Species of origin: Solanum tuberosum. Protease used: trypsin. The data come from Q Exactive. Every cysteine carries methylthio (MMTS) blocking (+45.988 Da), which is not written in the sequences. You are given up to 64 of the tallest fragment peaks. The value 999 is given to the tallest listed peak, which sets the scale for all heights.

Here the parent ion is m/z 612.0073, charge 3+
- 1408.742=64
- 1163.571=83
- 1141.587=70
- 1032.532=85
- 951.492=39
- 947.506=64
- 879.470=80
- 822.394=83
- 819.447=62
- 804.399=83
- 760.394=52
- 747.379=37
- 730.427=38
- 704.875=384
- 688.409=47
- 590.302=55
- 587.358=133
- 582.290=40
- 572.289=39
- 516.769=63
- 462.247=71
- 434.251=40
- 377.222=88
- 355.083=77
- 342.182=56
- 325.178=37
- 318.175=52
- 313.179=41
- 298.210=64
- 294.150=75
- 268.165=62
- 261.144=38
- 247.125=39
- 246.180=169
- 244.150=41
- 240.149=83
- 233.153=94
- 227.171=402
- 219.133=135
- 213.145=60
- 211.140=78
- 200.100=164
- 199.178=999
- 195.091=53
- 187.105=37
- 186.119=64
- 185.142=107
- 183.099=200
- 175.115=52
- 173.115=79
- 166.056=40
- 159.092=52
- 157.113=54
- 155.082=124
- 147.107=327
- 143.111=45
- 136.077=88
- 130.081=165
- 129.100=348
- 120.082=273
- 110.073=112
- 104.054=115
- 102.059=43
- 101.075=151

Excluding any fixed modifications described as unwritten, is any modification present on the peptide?
No, none to report.

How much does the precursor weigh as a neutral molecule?
Applying (m/z − 1.00728) × 3 yields 1833.000 Da.

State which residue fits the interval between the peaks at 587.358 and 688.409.
Here the gap is 101.051, a match for threonine (T) with its residue mass of 101.048.

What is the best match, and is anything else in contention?
LIAQPGIGHQMTPLMVK
Reliability: almost certain

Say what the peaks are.
  246.180 y2
  377.222 y3
  587.358 y5
  688.409 y6
  819.447 y7
  947.506 y8
  1141.587 y10
  1408.742 y13
  704.875 y13^2
  298.210 b3
  129.100 y1-18
  760.394 y14-17^2
  199.178 a2
  268.165 internal-PGI
  342.182 internal-PLM
  462.247 internal-PGIGH
  590.302 internal-PGIGHQ
  104.054 imm. M
  110.073 imm. H